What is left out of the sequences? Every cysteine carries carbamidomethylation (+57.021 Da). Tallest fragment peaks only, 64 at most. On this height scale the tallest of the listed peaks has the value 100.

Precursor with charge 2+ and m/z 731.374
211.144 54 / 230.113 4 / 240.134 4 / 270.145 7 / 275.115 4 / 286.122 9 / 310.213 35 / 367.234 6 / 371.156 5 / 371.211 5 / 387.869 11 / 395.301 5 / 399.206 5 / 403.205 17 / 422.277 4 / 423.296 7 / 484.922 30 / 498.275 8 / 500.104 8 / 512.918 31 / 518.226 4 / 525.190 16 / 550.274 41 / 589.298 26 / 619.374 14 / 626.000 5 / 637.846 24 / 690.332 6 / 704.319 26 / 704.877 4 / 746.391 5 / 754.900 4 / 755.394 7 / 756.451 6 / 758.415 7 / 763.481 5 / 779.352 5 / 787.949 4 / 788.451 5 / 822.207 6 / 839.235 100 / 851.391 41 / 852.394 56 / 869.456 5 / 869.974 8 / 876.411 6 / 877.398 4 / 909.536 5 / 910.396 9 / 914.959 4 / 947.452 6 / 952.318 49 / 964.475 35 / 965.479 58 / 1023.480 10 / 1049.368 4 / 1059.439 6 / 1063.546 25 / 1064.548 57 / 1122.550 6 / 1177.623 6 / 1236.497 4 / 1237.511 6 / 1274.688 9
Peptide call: GMPIVIFN(+0.98)GELDR (almost certain)
Explained intensity: 19%
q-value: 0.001
Protein: DUF1995 domain-containing protein (CHLRE_04g212500v5, A0A2K3DTZ8)
Residues whose order the peaks leave open: G1-P3, G9-R13
Fragment matches: {"y5": 589.298, "y6": 704.319, "y7": 851.391, "y8": 964.475, "y9": 1063.546, "b3": 286.122, "b4": 399.206, "b5": 498.275, "y8-NH3": 947.452, "a4": 371.211}

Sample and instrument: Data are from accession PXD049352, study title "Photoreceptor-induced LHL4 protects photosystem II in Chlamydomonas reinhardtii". Sample from Chlamydomonas reinhardtii. For digestion, trypsin was used. Instrument: Orbitrap Exploris 480.